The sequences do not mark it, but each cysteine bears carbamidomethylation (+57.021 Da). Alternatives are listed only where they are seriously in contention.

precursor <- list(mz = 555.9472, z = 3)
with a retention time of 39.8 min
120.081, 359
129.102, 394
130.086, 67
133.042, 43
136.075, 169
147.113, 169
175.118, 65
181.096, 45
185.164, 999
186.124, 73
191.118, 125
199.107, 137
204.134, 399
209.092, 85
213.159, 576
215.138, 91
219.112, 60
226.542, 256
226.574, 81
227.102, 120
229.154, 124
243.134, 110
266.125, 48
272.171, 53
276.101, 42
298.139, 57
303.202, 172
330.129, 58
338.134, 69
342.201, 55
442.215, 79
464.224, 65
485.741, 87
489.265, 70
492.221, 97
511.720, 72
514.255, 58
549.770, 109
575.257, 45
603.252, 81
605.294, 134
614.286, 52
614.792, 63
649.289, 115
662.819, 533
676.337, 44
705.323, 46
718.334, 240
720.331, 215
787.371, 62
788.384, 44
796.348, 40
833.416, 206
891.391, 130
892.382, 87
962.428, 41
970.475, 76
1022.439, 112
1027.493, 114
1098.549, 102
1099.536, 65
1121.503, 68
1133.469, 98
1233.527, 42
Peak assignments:
m/z 129.102: y1-H2O
m/z 130.086: y1-NH3
m/z 133.042: immonium C(cam)
m/z 147.113: y1
m/z 185.164: a2
m/z 186.124: y2-H2O
m/z 199.107: int(EP-CO)
m/z 204.134: y2
m/z 209.092: int(EP-H2O)
m/z 213.159: b2
m/z 215.138: int(LE-CO)
m/z 227.102: int(EP)
m/z 243.134: int(LE)
m/z 266.125: int(AGH)
m/z 298.139: int(PEA)
m/z 303.202: y3
m/z 342.201: b3
m/z 442.215: y13+++
m/z 485.741: y9++
m/z 489.265: y5
m/z 492.221: int(PEAGH)
m/z 514.255: y10++
m/z 549.770: y11++
m/z 614.286: y12++
m/z 614.792: y12++ isotope
m/z 649.289: y6
m/z 662.819: y13++
m/z 718.334: y14-H2O++
m/z 720.331: y7
m/z 833.416: b8
m/z 970.475: y9
m/z 1027.493: y10
Top hit: VLEPEAGHLACGEVGK
Match probability: 99%
Modified residues: only the fixed ones | Theoretical neutral mass: 1664.8192 Da | Precursor error: +0.3 ppm | Bond coverage: 13 of 15 | Organism: Fervidobacterium changbaicum | Neutral mass: 1664.820 Da

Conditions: Species sampled: Fervidobacterium changbaicum. Sample conditions: strain: CBS-1; genome: CP026721. The protease here was trypsin. Mass spectrometer used: Orbitrap Exploris 480.